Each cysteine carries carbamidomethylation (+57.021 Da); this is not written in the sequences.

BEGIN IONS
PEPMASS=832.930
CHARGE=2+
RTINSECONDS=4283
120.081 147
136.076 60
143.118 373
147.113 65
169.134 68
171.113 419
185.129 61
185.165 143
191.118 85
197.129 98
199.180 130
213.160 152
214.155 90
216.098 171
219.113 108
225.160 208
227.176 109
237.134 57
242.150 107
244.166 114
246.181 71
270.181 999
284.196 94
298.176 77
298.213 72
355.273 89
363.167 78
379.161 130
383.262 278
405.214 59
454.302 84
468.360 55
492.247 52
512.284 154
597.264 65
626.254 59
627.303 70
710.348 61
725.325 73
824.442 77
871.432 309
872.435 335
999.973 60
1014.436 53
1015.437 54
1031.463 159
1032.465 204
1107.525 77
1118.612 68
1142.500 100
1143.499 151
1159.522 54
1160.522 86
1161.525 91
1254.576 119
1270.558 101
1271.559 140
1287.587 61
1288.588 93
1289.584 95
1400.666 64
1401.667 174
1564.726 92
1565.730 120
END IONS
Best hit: PVTIFSLATNEMWR 65%
Measured neutral mass: 1663.845 Da
Fragment ions: immonium F 120.081, a2 169.134, b2 197.129, a3 270.181, b3 298.176, y9 1107.525

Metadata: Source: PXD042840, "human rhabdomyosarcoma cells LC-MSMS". Origin (species): Homo sapiens. The protein sample was treated with trypsin for digestion. Instrument: Q Exactive HF; fragmentation: HCD.